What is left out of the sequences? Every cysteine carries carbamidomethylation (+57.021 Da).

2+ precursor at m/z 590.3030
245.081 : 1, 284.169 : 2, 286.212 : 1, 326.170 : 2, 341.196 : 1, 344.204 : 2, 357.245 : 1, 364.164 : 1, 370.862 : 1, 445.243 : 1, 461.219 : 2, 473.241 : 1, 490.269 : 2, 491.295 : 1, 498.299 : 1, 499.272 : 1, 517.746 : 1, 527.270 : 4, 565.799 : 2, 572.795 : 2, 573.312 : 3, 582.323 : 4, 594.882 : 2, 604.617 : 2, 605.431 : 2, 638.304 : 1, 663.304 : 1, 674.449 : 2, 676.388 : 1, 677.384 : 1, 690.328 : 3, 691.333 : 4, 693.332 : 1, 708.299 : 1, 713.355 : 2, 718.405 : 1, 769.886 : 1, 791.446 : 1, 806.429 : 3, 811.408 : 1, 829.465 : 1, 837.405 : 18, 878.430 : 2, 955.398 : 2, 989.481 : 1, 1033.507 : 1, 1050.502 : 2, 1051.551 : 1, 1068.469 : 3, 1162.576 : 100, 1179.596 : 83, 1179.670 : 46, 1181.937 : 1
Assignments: 284.169 [y2], 341.196 [y3], 527.270 [y4], 690.328 [y5], 837.405 [y6], 1051.551 [y7], 490.269 [b3], 1033.507 [b7], 326.170 [b2-NH3], 473.241 [b3-NH3], 878.430 [b6-H2O], 1179.596 [precursor]
ID: QK[+86.0368]FYWGHK
Reliability: 40%
Competing matches: another sequence or form 60%

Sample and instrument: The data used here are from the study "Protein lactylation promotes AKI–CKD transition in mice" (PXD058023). Derived from Mus musculus. Sample conditions: material: kidney. The digestion used trypsin. The mass spectrometer was timsTOF Pro. Fragments with a clear isotope pattern were recalculated as singly charged ions.